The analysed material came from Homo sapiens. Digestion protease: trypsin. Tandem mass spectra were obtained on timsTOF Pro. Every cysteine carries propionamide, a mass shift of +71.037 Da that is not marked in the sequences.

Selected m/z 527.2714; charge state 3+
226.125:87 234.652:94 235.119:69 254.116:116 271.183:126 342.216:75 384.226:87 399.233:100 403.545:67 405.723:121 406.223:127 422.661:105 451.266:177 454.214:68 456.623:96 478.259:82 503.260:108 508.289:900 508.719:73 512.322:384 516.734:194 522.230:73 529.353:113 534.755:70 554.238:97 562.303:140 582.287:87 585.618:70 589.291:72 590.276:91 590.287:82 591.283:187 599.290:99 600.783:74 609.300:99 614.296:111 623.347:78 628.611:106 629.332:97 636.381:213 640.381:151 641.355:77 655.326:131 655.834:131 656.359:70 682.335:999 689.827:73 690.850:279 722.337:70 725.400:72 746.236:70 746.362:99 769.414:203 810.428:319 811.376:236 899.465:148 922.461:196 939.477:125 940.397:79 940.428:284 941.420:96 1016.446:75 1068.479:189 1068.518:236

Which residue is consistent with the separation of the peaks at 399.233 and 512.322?
A residue mass of 113.084, that of leucine or isoleucine (L/I), matches the observed gap of 113.089.

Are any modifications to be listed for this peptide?
No reportable modification.

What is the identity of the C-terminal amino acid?
R = arginine.

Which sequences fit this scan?
KAQALQEECGYLR, probability 0.99

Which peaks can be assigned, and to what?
{"384.23": "internal-AQAL", "399.23": "b4", "451.27": "y3", "508.29": "y4", "512.32": "b5", "582.29": "y9-H2O 2+", "591.28": "y9 2+", "623.35": "b6-NH3", "640.38": "b6", "682.34": "y5", "769.41": "b7", "811.38": "y6", "940.43": "y7", "1068.48": "y8"}

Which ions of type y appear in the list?
y3, y4, y5, y6, y7, y8 and y9.

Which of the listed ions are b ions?
b4, b5, b6 and b7.

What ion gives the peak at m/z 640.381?
The ion observed at m/z 640.381 is b6. It represents the first 6 residues (KAQALQ), charge 1+.

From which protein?
Neurofilament heavy polypeptide (NEFH, P12036), residues 219 to 231.